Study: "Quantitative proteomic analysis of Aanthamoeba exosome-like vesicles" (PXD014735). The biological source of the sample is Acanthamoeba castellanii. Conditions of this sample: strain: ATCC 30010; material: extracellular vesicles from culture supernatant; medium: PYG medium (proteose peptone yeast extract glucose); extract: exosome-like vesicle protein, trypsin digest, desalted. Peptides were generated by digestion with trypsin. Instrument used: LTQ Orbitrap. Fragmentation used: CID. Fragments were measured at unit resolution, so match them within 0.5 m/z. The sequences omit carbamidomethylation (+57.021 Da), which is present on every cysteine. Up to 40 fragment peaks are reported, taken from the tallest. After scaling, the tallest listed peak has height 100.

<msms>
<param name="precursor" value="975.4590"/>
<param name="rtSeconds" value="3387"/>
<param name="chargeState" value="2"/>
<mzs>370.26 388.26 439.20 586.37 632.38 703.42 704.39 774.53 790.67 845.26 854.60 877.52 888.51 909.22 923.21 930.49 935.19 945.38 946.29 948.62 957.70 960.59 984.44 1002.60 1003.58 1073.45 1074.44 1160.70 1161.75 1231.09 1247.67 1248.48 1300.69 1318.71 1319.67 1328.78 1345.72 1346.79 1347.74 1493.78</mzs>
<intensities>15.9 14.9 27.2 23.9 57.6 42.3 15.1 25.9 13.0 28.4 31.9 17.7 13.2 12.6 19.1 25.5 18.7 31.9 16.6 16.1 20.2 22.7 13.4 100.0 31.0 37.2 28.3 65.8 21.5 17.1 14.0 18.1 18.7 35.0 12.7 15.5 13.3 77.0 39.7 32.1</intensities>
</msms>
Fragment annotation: 388.26 y(3), 632.38 y(5), 703.42 y(6), 774.53 y(7), 888.51 y(8), 945.38 y(9), 1002.60 y(10), 1073.45 y(11), 1160.70 y(12), 1346.79 y(14), 1493.78 y(15), 854.60 y(17)^2+, 790.67 b(7), 877.52 b(8), 948.62 b(9), 1247.67 b(13), 1318.71 b(14), 370.26 y(3)-H2O, 1328.78 y(14)-H2O, 439.20 b(4)-H2O, 586.37 b(5)-H2O, 930.49 b(9)-H2O, 1300.69 b(14)-H2O, 704.39 y(6) M+1, 946.29 y(9) M+1, 1003.58 y(10) M+1, 1074.44 y(11) M+1, 1161.75 y(12) M+1, 1319.67 b(14) M+1, 1347.74 y(14) M+1
Hits: {"EITLFGESAGGNAAMLHTM": 0.99}
Modified residues: none
Chemical formula: C83H132N22O28S2
Calculated mass: 1948.9023 Da
Precursor neutral mass: 1948.903 Da
Order not fixed by the main ion series: E1-I2, T3-L4, G6-E7, M15-L16, H17-M19